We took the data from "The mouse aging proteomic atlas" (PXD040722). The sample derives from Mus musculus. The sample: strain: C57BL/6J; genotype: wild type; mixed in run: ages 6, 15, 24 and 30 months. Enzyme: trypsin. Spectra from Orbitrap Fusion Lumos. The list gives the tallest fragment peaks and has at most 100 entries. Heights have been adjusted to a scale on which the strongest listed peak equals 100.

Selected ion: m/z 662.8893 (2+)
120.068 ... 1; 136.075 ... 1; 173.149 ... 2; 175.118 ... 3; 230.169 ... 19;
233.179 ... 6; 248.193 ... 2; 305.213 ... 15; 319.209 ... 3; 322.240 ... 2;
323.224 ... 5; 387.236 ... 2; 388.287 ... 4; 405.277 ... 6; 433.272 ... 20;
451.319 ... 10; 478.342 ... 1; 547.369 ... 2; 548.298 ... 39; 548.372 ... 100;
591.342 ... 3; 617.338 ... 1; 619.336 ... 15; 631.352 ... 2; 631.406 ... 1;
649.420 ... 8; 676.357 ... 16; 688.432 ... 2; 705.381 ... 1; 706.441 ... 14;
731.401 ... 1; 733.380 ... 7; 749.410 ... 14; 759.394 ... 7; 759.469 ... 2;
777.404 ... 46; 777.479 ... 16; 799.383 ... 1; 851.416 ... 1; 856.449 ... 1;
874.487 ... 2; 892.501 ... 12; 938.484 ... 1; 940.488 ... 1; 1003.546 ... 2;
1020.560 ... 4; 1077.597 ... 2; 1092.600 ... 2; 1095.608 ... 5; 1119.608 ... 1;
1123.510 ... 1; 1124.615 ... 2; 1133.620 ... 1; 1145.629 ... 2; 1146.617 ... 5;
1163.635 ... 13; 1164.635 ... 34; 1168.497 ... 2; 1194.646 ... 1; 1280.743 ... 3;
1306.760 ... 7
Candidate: [TMTpro]-QDAGTPK[TMTpro]
ID confidence: very high
Formula: C45[13C]14H99N11[15N]4O18 | Calculated mass: 1323.7644 Da | Precursor error: -0.2 ppm | Bonds covered: 6 of 6 | Source protein: 1-phosphatidylinositol 4,5-bisphosphate phosphodiesterase gamma-1 (Plcg1, Q62077) | Residues: 614-620 | Organism: Mus musculus
Peak assignments:
mz,ion
548.372,y2+
777.404,b5+
548.298,b2+
433.272,b1+
777.479,y5+
676.357,b4+
305.213,cleaved tag
619.336,b3+
749.410,a5+
706.441,y4+
892.501,y6+
451.319,y1+
649.420,y3+
759.394,b5-H2O+
405.277,a1+
591.342,a3+
759.469,y5-H2O+
874.487,y6-H2O+
688.432,y4-H2O+
631.406,y3-H2O+
856.449,b6-H2O+